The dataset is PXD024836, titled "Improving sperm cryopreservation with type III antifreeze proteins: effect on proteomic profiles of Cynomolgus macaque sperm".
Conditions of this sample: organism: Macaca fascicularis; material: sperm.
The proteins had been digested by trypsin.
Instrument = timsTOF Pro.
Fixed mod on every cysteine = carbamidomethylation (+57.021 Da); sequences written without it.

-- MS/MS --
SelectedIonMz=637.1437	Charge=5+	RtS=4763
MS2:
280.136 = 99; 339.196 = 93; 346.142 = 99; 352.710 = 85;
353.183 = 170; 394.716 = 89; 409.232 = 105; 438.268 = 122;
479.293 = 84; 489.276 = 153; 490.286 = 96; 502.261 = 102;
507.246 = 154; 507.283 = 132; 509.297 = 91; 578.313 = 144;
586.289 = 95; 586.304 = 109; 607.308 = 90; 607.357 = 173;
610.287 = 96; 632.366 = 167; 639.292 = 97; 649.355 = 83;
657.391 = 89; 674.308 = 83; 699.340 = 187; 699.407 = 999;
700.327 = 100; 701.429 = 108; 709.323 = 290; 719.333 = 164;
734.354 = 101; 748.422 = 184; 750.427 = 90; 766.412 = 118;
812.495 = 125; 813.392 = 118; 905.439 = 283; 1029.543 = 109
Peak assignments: 339.196 int. PAAV | 438.268 int. PAAVV | 489.276 y4 | 502.261 int. PTGVF | 507.283 int. PAPAAV | 649.355 b8 | 699.407 y6 | 748.422 b9 | 812.495 y7
Top candidate: AAPAPAAVVPPTGPGMAPVPTGVFTDIPISNIR [60%]
Precursor neutral mass: 3180.682 Da